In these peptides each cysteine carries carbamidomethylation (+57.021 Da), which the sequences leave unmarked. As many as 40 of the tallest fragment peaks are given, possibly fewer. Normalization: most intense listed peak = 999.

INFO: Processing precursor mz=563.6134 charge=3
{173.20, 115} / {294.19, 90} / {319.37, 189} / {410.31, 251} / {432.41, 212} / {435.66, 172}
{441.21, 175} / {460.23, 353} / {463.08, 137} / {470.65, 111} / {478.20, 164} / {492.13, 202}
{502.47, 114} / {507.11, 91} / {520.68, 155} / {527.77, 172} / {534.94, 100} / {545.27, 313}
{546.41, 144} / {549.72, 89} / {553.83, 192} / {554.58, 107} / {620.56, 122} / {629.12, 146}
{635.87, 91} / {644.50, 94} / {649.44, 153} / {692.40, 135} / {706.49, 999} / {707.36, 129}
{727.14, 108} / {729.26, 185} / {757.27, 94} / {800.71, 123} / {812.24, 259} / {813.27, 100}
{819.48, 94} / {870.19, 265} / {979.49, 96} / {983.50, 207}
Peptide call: YIAGHNDVIGGCISGR
Probability correct: 0.99
Mods: only the fixed ones
Explained intensity: 40%
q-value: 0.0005
Observed mass: 1687.818 Da
Peak assignments: y3 319.37, y4 432.41, y6 649.44, y7 706.49, y8 819.48, y8 2+ 410.31, y9 2+ 460.23, b9 983.50, b11 2+ 549.72, b12-H2O 2+ 620.56, y7 iso1 707.36

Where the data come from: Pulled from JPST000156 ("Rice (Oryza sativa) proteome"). Organism of origin: Oryza sativa. Sample details: material: undifferentiated cultured cells; extract: tryptic digest; fraction: IEF fraction 5. The digest was prepared with trypsin. Note that the instrument was LTQ Orbitrap. The fragment scans are low resolution (about ±0.5 m/z).